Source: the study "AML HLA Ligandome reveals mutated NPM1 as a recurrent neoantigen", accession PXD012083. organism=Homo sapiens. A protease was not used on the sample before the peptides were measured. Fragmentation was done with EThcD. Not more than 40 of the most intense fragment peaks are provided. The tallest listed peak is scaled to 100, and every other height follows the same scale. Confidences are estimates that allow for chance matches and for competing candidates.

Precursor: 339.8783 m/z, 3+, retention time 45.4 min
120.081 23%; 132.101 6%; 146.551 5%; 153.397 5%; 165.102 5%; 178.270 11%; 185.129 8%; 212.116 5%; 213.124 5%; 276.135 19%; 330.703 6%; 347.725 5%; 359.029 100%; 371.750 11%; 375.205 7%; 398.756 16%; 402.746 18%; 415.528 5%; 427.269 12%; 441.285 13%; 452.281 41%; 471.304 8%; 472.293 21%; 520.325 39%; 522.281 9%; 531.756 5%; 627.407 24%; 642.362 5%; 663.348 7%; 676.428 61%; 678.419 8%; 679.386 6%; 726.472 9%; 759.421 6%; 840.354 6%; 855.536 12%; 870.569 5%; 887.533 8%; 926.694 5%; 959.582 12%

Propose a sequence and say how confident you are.
1. FQVKRQVL	99%

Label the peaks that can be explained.
F immonium 120.081
y1+ 132.101
c1+ 165.102
b2+ 276.135
y6++ 371.750
b3+ 375.205
c6++ 402.746
y7-NH3++ 427.269
c7++ 452.281
c4+ 520.325
z5+ 627.407
c5+ 676.428
z6+ 726.472